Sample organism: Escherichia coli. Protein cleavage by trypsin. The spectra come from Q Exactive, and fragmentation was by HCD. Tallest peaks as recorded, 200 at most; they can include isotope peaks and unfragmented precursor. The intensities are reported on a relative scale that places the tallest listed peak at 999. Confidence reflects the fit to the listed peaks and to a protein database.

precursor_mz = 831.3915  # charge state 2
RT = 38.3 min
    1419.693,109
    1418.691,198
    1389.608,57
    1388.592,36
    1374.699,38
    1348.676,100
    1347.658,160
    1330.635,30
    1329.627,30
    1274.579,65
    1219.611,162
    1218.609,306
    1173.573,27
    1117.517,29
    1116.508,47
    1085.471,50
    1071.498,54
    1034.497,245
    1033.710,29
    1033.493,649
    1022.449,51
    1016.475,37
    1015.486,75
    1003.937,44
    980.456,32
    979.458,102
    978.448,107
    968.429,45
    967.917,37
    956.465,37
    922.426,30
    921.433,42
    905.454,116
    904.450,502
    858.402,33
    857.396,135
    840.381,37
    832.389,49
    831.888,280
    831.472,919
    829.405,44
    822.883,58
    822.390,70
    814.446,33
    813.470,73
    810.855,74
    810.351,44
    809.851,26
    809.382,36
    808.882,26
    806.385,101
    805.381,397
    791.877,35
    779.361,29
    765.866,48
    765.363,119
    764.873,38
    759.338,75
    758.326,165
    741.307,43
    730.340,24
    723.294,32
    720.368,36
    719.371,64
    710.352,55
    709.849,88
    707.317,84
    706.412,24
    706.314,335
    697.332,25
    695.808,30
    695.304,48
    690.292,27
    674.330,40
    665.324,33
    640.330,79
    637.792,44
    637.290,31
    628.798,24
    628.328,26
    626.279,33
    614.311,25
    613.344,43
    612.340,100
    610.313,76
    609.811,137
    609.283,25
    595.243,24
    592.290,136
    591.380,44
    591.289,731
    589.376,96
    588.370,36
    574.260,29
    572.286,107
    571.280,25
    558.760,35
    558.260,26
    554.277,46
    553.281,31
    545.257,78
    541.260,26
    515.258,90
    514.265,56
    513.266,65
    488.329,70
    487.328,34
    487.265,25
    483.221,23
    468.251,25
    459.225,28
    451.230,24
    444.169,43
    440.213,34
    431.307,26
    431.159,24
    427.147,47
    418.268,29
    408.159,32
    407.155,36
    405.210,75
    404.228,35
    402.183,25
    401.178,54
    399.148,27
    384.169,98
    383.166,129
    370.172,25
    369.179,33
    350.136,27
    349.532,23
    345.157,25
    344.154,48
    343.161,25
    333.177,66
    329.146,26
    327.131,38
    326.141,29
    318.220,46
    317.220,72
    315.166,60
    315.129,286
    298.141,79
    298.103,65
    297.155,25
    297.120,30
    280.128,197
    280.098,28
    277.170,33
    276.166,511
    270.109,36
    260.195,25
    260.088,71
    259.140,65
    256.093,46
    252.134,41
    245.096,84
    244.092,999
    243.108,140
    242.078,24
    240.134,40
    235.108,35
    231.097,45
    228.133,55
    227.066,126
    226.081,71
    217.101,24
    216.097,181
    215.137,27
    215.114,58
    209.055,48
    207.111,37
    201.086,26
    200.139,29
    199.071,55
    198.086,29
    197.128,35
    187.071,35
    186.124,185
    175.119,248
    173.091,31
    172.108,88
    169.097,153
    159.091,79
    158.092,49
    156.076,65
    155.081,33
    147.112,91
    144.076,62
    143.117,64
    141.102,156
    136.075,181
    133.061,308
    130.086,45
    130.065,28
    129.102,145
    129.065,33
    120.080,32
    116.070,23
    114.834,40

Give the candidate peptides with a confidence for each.
DQAEK(cam)EVVDWETR, fairly high

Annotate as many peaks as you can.
* 158.092 = y1-NH3
* 159.091 = W immonium
* 173.091 = AE-CO internal
* 175.119 = y1
* 201.086 = AE internal
* 216.097 = a2
* 217.101 = a2 isotope
* 226.081 = b2-H2O
* 227.066 = b2-NH3
* 231.097 = ET internal
* 244.092 = b2
* 245.096 = b2 isotope
* 259.140 = y2-NH3
* 276.166 = y2
* 277.170 = y2 isotope
* 297.120 = b3-H2O
* 297.155 = EK(cam)-H2O internal
* 298.103 = b3-NH3
* 315.129 = b3
* 315.166 = EK(cam) internal
* 329.146 = QAE internal
* 405.210 = y3
* 427.147 = b4-NH3
* 431.159 = DWE internal
* 444.169 = b4
* 514.265 = QAEK(cam) internal
* 574.260 = y4-NH3
* 591.289 = y4
* 592.290 = y4 isotope
* 609.811 = y9^2
* 610.313 = y9^2 isotope
* 665.324 = y10-H2O^2
* 674.330 = y10^2
* 706.314 = y5
* 707.317 = y5 isotope
* 709.849 = y11^2
* 710.352 = y11^2 isotope
* 730.340 = a6
* 741.307 = b6-NH3
* 758.326 = b6
* 764.873 = y12-H2O^2
* 765.363 = y12-NH3^2
* 765.866 = y12-NH3^2 isotope
* 805.381 = y6
* 806.385 = y6 isotope
* 822.390 = parent-H2O^2
* 829.405 = a7
* 840.381 = b7-NH3
* 857.396 = b7
* 858.402 = b7 isotope
* 904.450 = y7
* 905.454 = y7 isotope
* 956.465 = b8
* 1015.486 = y8-H2O
* 1016.475 = y8-NH3
* 1033.493 = y8
* 1034.497 = y8 isotope
* 1071.498 = b9
* 1218.609 = y9
* 1219.611 = y9 isotope
* 1347.658 = y10
* 1418.691 = y11
* 1419.693 = y11 isotope

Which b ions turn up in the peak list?
b2, b3, b4, b6, b7, b8 and b9.

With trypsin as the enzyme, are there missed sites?
None were missed.